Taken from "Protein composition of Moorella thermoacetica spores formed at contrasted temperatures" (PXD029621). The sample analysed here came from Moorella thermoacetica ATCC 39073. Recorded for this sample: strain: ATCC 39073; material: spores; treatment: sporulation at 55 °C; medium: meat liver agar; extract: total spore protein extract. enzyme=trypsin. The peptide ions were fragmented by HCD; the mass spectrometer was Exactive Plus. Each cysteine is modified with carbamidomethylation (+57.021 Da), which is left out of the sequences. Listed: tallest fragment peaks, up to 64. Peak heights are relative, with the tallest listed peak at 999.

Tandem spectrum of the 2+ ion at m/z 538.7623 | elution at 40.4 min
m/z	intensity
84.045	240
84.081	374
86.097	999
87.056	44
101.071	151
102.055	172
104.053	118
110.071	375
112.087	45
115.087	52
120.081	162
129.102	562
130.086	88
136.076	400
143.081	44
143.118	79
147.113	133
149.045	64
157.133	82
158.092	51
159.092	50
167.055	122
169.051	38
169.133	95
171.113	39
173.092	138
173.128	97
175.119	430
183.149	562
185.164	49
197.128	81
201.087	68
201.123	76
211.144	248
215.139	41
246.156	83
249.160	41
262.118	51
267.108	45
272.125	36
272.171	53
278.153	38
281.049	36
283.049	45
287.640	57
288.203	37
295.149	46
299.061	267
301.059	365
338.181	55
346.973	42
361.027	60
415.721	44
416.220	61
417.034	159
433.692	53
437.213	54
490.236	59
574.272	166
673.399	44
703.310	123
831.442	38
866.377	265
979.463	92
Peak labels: 175.119 [y1 +R] | 437.213 [y3 +FD] | 574.272 [y4 +H] | 287.640 [y4 2+] | 703.310 [y5 +E] | 866.377 [y6 +Y] | 433.692 [y6 2+] | 979.463 [y7 +L] | 490.236 [y7 2+] | 211.144 [b2 +PL] | 158.092 [y1-NH3] | 183.149 [a2] | 267.108 [EH internal] | 84.045 [E-H2O immonium] | 86.097 [L/I immonium] | 102.055 [E immonium] | 110.071 [H immonium] | 112.087 [R-NH3 immonium] | 120.081 [F immonium] | 136.076 [Y immonium]
Call: PLYEHFDR (near certain)
Precursor mass error: +1.3 ppm; Share of listed intensity explained: 52%; Bond coverage: 6 of 7; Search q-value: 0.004; Residues whose order the peaks leave open: F6-D7